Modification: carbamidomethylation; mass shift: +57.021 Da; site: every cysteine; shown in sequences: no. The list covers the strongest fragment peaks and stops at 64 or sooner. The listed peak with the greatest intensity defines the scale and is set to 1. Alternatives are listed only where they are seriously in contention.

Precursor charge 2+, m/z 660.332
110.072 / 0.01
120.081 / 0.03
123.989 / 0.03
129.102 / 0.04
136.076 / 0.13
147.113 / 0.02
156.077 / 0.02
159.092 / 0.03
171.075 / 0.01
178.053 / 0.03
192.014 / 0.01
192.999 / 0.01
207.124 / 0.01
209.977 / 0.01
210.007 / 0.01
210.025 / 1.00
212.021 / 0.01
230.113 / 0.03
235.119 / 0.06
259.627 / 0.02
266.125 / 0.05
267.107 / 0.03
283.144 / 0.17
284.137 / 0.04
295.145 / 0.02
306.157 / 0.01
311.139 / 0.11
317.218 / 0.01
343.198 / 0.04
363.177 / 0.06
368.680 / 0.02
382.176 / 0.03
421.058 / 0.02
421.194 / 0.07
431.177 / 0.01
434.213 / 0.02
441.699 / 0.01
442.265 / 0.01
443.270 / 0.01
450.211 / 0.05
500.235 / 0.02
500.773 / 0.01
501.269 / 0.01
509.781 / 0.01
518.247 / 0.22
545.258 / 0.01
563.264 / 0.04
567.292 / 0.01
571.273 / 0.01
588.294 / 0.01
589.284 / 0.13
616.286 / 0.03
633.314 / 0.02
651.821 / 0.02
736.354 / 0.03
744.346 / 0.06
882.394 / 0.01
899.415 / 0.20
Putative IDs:
  WDQGKDDLSKK - fairly confident, 90%
PTMs: none | Bond coverage: 3 of 10 | Source protein: ATP synthase subunit b, chloroplastic (atpF, D1J795) | Position in protein: 102-112 | Species: Ectocarpus siliculosus | Order not shown by the fragments: Q3-K10
Ions assigned:
y1 147.113
y9++ 509.781
y10++ 567.292
y1-H2O 129.102
y9-H2O++ 500.773
y9-NH3++ 501.269
p-NH3++ 651.821
W immonium 159.092

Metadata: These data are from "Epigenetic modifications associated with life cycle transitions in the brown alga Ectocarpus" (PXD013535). The sample under study is from Ectocarpus siliculosus. The sample: strain: Ec32; material: histones from isolated nuclei; extract: acid-extracted histones, SDS-PAGE gel band, protease digest. Proteins were digested with trypsin. Instrument used: Q Exactive HF-X. Fragmentation used: HCD.